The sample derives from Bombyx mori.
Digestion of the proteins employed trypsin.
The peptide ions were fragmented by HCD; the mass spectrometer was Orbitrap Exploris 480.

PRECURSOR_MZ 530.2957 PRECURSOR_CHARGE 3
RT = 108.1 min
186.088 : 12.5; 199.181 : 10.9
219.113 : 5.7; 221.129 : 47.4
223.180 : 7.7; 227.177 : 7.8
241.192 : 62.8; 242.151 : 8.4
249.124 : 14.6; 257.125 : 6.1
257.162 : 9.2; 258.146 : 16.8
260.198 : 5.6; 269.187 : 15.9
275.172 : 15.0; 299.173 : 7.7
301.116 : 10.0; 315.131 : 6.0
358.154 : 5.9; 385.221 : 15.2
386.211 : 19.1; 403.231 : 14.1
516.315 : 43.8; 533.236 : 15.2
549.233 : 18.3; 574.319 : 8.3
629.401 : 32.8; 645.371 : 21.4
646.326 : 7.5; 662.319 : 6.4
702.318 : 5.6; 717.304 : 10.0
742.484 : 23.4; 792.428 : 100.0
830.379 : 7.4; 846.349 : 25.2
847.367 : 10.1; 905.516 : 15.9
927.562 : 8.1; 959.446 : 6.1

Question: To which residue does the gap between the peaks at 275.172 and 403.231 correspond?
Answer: A difference of 128.059 is observed; it matches glutamine (Q), residue mass 128.059.

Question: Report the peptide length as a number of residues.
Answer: Peptide length = 14 residues.

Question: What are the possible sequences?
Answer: TFADNLGQLLLQQK
Match confidence: confident
Alternative assignments: none found

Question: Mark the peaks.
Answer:
mz,ion
221.129,a2+
249.124,b2+
257.162,y2-H2O+
258.146,y2-NH3+
275.172,y2+
299.173,int. LGQ
301.116,int. ADN
385.221,y3-H2O+
403.231,y3+
516.315,y4+
549.233,b5+
629.401,y5+
662.319,b6+
702.318,b7-NH3+
742.484,y6+
927.562,y8+

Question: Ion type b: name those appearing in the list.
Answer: b2, b5 and b6.

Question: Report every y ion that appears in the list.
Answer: y2, y3, y4, y5, y6 and y8.

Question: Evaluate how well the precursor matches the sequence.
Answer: Calculation gives m/z 530.2946, hence an error of +2.0 ppm.

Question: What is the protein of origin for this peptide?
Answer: Ribosome-binding protein 1 (A0A8R2DL96), residues 756 to 769; it is shared, with other genes numbering 2.